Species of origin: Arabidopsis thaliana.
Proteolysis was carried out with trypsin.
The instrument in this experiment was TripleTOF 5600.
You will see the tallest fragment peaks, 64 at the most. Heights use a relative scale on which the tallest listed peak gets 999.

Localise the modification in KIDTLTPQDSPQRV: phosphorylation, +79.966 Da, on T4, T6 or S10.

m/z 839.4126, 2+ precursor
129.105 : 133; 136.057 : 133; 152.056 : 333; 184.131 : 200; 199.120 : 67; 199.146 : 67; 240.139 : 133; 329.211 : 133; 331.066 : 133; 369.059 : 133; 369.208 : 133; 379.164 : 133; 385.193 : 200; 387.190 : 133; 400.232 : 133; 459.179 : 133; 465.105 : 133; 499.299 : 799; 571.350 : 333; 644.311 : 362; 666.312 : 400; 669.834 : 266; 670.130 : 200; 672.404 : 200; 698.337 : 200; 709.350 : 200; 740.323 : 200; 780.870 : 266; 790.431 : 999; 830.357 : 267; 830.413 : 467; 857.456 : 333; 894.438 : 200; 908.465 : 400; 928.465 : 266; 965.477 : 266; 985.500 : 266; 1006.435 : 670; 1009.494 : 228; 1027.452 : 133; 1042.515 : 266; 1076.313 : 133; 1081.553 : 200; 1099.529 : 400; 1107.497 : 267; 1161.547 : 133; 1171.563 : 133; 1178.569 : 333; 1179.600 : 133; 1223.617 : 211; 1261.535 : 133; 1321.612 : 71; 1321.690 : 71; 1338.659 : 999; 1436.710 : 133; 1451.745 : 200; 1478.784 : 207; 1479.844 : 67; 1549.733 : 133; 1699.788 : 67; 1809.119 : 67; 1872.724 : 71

Judged by y5 at 666.312, b6 at 672.404 and y8 at 1006.435, the fit is to S10 and not to T6. For b5 at 571.350, y5 at 666.312 and y8 at 1006.435, S10 gives a match and placement on T4 gives none. The answer is S10, corresponding to KIDTLTPQDS(+79.97)PQRV.

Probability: 99%
Annotated peaks: 499.299 (y4), 666.312 (y5 +S(+79.97)), 1006.435 (y8 +PQD), 1107.497 (y9 +T), 1321.612 (y11 +TL), 1549.733 (y13 +ID), 571.350 (b5), 672.404 (b6 +T), 780.870 (b13 2+), 908.465 (y8-H3PO4), 1009.494 (y9-H3PO4), 1223.617 (y11-H3PO4), 1338.659 (y12-H3PO4), 669.834 (y12-H3PO4 2+), 1451.745 (y13-H3PO4), 1081.553 (b10-H3PO4), 1161.547 (b10-H2O), 1178.569 (b11-H3PO4), 329.211 (a3), 790.431 (prec-H3PO4 2+), 830.413 (prec-H2O 2+)